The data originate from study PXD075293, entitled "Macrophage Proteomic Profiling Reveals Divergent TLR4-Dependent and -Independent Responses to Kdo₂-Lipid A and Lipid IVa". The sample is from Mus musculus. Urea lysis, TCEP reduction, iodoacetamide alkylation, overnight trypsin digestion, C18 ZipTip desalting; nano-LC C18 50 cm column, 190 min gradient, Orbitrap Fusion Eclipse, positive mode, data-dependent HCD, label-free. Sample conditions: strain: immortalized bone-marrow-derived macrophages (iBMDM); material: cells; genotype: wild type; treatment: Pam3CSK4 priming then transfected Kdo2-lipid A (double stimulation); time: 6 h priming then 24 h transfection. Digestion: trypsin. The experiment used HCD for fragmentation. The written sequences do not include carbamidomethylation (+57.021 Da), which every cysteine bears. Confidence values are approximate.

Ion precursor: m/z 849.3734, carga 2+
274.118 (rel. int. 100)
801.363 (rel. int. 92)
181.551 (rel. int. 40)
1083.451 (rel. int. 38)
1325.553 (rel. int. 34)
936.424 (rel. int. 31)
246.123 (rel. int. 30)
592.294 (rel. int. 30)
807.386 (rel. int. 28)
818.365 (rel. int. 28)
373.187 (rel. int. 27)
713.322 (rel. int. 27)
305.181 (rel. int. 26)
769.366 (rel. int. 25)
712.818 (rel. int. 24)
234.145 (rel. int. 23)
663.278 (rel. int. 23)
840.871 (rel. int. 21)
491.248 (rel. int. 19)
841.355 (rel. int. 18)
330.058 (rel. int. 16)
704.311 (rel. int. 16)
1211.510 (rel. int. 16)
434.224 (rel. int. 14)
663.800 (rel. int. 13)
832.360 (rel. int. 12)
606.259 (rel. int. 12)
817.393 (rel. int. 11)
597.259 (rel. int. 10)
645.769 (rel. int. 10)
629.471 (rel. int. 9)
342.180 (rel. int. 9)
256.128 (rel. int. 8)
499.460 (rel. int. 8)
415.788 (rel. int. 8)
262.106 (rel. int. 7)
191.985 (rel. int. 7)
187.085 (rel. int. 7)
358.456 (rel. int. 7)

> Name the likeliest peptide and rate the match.
SWVNQM(ox)ESQTGEASK (0.99)

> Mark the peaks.
234.145 (y2); 246.123 (a2); 274.118 (b2); 305.181 (y3); 373.187 (b3); 434.224 (y4); 491.248 (y5); 592.294 (y6); 597.259 (y11-H2O^2); 606.259 (y11^2); 663.278 (y12^2); 704.311 (y13-NH3^2); 712.818 (y13^2); 713.322 (y13^2 M+1); 807.386 (y8); 840.871 (precursor-NH3^2); 936.424 (y9); 1083.451 (y10); 1211.510 (y11); 1325.553 (y12)